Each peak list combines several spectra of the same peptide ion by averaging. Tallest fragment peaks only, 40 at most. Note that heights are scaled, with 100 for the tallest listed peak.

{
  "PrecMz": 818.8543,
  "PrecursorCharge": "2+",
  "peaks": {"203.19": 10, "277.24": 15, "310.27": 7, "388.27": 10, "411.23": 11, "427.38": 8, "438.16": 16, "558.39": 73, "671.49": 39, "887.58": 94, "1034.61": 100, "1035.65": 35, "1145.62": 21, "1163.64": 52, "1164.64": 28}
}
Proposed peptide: GGDDEEFSELYTFK, probability 90%
Calculated monoisotopic mass: 1635.6940 Da
Intensity explained: 88%
Cleavages seen: 5 of 13
Interpreted peaks: y4 558.39; y5 671.49; y7 887.58; y8 1034.61; y9 1163.64; y2-17 277.24; y9-18 1145.62; y8 iso1 1035.65; y9 iso1 1164.64

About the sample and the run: The sample was prepared from Zea mays. The peptide ions were fragmented by HCD. Fragment tolerance: 0.5 m/z.